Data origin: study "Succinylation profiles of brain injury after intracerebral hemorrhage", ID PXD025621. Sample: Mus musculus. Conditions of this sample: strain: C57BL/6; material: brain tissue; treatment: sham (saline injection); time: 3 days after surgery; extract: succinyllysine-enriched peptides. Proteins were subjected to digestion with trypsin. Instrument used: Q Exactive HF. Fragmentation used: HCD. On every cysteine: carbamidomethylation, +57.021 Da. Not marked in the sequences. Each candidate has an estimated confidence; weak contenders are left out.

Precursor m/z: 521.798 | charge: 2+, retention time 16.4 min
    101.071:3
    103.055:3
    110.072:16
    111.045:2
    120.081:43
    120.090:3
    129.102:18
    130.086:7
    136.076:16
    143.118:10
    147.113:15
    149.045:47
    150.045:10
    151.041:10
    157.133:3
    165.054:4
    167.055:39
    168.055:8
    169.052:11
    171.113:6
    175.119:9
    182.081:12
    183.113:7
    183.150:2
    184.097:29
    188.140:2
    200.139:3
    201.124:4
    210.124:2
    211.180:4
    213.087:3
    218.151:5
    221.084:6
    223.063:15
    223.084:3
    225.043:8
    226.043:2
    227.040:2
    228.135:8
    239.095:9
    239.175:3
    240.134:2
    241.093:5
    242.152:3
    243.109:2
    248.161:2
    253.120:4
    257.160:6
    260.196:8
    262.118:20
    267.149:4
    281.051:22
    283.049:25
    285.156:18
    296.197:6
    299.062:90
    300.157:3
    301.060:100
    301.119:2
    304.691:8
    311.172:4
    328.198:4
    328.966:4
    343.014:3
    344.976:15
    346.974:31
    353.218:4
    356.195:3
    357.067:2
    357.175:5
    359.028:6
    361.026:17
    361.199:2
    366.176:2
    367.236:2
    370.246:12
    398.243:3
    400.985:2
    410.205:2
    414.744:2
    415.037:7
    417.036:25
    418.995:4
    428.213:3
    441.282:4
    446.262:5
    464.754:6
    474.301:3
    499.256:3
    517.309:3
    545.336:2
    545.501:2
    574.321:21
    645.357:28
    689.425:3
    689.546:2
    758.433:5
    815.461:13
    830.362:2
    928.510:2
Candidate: GGLGLAGAK(succ)AK
Estimated probability: 0.90
Formula: C45H79N13O15; Monoisotopic mass: 1041.5819 Da; Matched intensity: 17%; Backbone bonds with an ion: 7 of 10; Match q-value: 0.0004; Source protein: Cytochrome b-c1 complex subunit 2, mitochondrial (Uqcrc2, Q9DB77); Position in protein: 242-252; Taxon: Mus musculus; Measured neutral mass: 1041.581 Da; Order not fixed by the main ion series: G1-L3, G7-A8
Annotated peaks: y1-18 (129.102), y1-17 (130.086), y1 (147.113), a3 (200.139), y2-17 (201.124), b3-18 (210.124), y2 (218.151), b3 (228.135), a4 (257.160), b4-18 (267.149), b4 (285.156), a5 (370.246), b5 (398.243), y3 (446.262), y5 (574.321), y6 (645.357), y8 (815.461)